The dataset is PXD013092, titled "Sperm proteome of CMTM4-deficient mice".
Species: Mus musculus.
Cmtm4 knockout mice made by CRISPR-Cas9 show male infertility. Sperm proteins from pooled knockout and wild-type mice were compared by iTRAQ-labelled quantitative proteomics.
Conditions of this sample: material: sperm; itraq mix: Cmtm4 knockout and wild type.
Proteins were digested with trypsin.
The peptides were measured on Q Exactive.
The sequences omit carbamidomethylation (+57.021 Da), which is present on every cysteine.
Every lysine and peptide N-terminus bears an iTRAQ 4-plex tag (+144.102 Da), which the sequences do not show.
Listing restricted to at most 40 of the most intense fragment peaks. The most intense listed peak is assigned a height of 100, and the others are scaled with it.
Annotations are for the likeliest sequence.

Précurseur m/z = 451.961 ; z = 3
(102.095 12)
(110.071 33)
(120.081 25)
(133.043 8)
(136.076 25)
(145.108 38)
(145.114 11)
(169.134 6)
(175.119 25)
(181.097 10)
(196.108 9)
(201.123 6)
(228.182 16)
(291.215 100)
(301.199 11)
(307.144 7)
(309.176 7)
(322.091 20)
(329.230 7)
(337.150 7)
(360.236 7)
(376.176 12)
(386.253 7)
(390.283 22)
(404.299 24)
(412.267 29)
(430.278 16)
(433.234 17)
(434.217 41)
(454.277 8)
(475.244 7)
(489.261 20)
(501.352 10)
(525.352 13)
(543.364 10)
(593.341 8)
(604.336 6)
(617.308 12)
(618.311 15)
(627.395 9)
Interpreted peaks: y1 +K at 291.215, y2 +L at 404.299, y3 +P at 501.352, y5 +GS[Dehydrated] at 627.395, b2 +AL at 329.230, b3 +T at 430.278, b4 +L at 543.364, b3-H2O at 412.267, b4-H2O at 525.352, intact tag at 145.108
Top hit: ALTLIAGS[Dehydrated]PLK (high, 85%)
Elemental formula: C58[13C]6H112N14[15N]2O15
Monoisotopic mass: 1352.8635 Da
Bond coverage: 7 of 10
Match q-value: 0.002
Protein: Cullin-associated NEDD8-dissociated protein 1 (Cand1, Q6ZQ38)
Organism: Mus musculus
Measured neutral mass: 1352.861 Da